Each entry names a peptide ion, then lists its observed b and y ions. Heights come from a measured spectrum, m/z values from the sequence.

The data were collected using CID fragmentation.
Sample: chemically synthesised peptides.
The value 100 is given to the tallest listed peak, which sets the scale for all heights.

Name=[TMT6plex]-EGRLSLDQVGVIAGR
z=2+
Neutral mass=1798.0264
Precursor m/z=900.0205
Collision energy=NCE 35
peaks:
303.178 1.0% y3
359.213 3.0% b1
416.234 3.0% b2
500.785 6.0% b7 2+
515.330 1.0% y5
564.814 2.0% b8 2+
572.335 8.0% b3
614.348 3.0% b9 2+
642.859 22.0% b10 2+
671.420 4.0% y7
685.419 1.0% b4
692.393 20.0% b11 2+
720.918 64.0% y14 2+
748.935 12.0% b12 2+
772.451 1.0% b5
784.454 8.0% b13 2+
799.478 97.0% y8
812.965 7.0% b14 2+
885.536 4.0% b6
914.505 4.0% y9
1000.562 100.0% b7
1027.589 2.0% y10
1114.621 6.0% y11
1128.621 3.0% b8
1227.689 12.0% b9
1284.711 3.0% b10
1383.779 4.0% b11
1440.828 1.0% y14
1496.863 1.0% b12
1567.901 1.0% b13
1624.922 7.0% b14

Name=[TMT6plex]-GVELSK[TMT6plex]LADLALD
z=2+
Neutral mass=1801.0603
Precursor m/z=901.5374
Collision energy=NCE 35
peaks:
287.192 1.0% b1
386.260 3.0% b2
515.303 7.0% b3
536.842 6.0% b6 2+
544.332 1.0% y8 2+
587.848 3.0% y9 2+
593.384 10.0% b7 2+
617.314 1.0% y6
628.387 13.0% b4
628.903 5.0% b8 2+
644.390 1.0% y10 2+
686.416 77.0% b9 2+
708.911 2.0% y11 2+
715.419 3.0% b5
730.398 3.0% y7
742.958 47.0% b10 2+
758.445 4.0% y12 2+
778.477 100.0% b11 2+
835.019 81.0% b12 2+
1072.677 2.0% b6
1087.656 3.0% y8
1174.688 2.0% y9
1185.761 1.0% b7
1256.798 2.0% b8
1287.772 3.0% y10
1416.815 2.0% y11
1484.909 1.0% b10
1555.946 2.0% b11

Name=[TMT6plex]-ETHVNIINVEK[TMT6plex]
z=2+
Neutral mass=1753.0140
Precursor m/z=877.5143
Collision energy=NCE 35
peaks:
359.213 26.0% b1
376.276 57.0% y1
405.719 5.0% b5 2+
416.260 4.0% y5 2+
460.260 22.0% b2
462.261 5.0% b6 2+
505.318 38.0% y2
518.803 2.0% b7 2+
575.825 3.0% b8 2+
579.358 8.0% y8 2+
597.319 64.0% b3
604.387 26.0% y3
625.359 4.0% b9 2+
647.888 5.0% y9 2+
689.880 3.0% b10 2+
696.388 63.0% b4
698.411 11.0% y10 2+
718.430 76.0% y4
810.431 67.0% b5
831.514 76.0% y5
923.515 52.0% b6
944.598 44.0% y6
1036.599 39.0% b7
1058.641 100.0% y7
1150.642 21.0% b8
1157.709 40.0% y8
1249.710 25.0% b9
1294.768 20.0% y9
1378.753 28.0% b10
1395.816 18.0% y10

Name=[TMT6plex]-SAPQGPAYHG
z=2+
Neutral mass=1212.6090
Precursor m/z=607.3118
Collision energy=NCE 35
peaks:
213.098 25.0% y2
301.140 8.0% y6 2+
376.162 14.0% y3
388.239 5.0% b2
447.199 2.0% y4
485.292 2.0% b3
544.251 10.0% y5
569.796 91.0% b9 2+
601.273 5.0% y6
613.351 13.0% b4
670.372 22.0% b5
767.425 2.0% b6
826.384 3.0% y8
838.462 49.0% b7
1001.525 100.0% b8

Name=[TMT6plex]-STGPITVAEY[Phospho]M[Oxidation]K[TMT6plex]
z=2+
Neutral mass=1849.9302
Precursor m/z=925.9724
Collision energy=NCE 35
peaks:
317.202 4.0% b1
376.276 6.0% y1
418.250 6.0% b2
475.271 8.0% b3
523.311 2.0% y2
572.324 1.0% b4
685.408 16.0% b5
766.341 8.0% y3
767.875 3.0% y11 2+
786.456 12.0% b6
885.524 100.0% b7
956.561 10.0% b8
966.421 22.0% y5
1065.489 7.0% y6
1085.604 13.0% b9
1166.537 12.0% y7
1279.621 1.0% y8
1328.634 3.0% b10
1376.673 6.0% y9
1433.695 6.0% y10
1475.669 3.0% b11
1534.743 4.0% y11

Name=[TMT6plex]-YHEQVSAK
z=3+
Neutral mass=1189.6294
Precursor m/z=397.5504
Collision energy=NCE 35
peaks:
147.113 16.2% y1
202.629 5.4% y4 2+
218.150 10.8% y2
265.650 78.4% b2 2+
266.658 8.1% y5 2+
305.182 48.7% y3
330.171 86.5% b3 2+
331.179 32.4% y6 2+
393.234 5.4% b1
404.250 27.0% y4
443.735 100.0% b5 2+
487.251 78.4% b6 2+
522.769 27.0% b7 2+
530.292 94.6% b2
532.309 56.7% y5
659.335 16.2% b3
661.352 32.4% y6
787.394 5.4% b4

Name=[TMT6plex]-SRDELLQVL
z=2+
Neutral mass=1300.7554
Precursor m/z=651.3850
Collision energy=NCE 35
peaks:
231.170 2.0% y2
359.229 3.0% y3
415.732 4.0% b5 2+
472.313 7.0% y4
536.303 53.0% b7 2+
585.397 100.0% y5
585.838 25.0% b8 2+
588.330 7.0% b3
717.373 2.0% b4
829.467 3.0% y7
830.457 3.0% b5
943.541 5.0% b6
1071.600 10.0% b7

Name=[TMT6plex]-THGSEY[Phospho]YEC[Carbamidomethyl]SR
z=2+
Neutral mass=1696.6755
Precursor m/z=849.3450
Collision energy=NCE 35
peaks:
262.151 15.0% y2
331.218 53.0% b1
357.647 12.0% y5 2+
422.182 66.0% y3
468.277 37.0% b2
479.162 9.0% y6 2+
492.705 3.0% b6 2+
525.298 37.0% b3
543.684 20.0% y7 2+
551.224 10.0% y4
574.237 18.0% b7 2+
587.200 13.0% y8 2+
612.330 27.0% b4
638.758 13.0% b8 2+
684.240 30.0% y10 2+
714.288 50.0% y5
718.773 9.0% b9 2+
741.373 100.0% b5
762.289 55.0% b10 2+
957.317 51.0% y6
984.403 14.0% b6
1086.360 17.0% y7
1147.466 3.0% b7
1173.392 38.0% y8
1230.413 83.0% y9
1276.508 51.0% b8
1367.472 52.0% y10
1436.539 15.0% b9
1523.571 26.0% b10

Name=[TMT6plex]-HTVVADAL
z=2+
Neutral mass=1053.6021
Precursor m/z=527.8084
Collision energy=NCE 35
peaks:
203.139 2.0% y2
318.166 2.0% y3
333.710 4.0% b4 2+
369.229 5.0% b5 2+
389.203 3.0% y4
426.742 38.0% b6 2+
462.261 100.0% b7 2+
468.277 2.0% b2
488.271 4.0% y5
567.345 6.0% b3
666.414 6.0% b4
737.451 5.0% b5
852.478 3.0% b6
923.515 1.0% b7

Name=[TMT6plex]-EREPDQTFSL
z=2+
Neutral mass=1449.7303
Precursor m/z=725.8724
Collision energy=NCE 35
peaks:
219.134 2.0% y2
359.213 6.0% b1
366.202 2.0% y3
428.722 90.0% b5 2+
467.250 1.0% y4
492.751 14.0% b6 2+
515.314 10.0% b2
543.275 27.0% b7 2+
546.770 4.0% y9 2+
595.309 25.0% y5
616.809 33.0% b8 2+
644.357 18.0% b3
660.325 100.0% b9 2+
710.336 4.0% y6
741.409 1.0% b4
807.388 28.0% y7
856.436 49.0% b5
984.495 6.0% b6
1085.542 5.0% b7
1092.532 5.0% y9
1232.611 4.0% b8

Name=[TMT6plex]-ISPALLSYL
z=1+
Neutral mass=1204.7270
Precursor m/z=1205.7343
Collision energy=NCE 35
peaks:
343.254 4.0% b1
430.286 18.0% b2
598.376 32.0% b4
711.460 75.0% b5
776.455 14.0% y7
824.544 100.0% b6
863.487 11.0% y8
911.576 73.0% b7
1074.640 49.0% b8

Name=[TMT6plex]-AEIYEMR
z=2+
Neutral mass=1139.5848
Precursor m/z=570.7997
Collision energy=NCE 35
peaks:
175.119 6.0% y1
301.207 4.0% b1
306.159 81.0% y2
430.250 16.0% b2
435.202 1.0% y3
543.334 18.0% b3
598.265 3.0% y4
706.397 21.0% b4
711.349 11.0% y5
835.440 100.0% b5
840.392 6.0% y6
966.480 11.0% b6

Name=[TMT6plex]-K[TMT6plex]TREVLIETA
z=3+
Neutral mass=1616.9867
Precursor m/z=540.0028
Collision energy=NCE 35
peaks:
191.103 4.3% y2
487.313 3.2% b4 2+
516.290 5.4% y9 2+
593.390 20.4% b6 2+
649.932 40.8% b7 2+
714.453 100.0% b8 2+
764.977 15.1% b9 2+
774.424 1.1% y7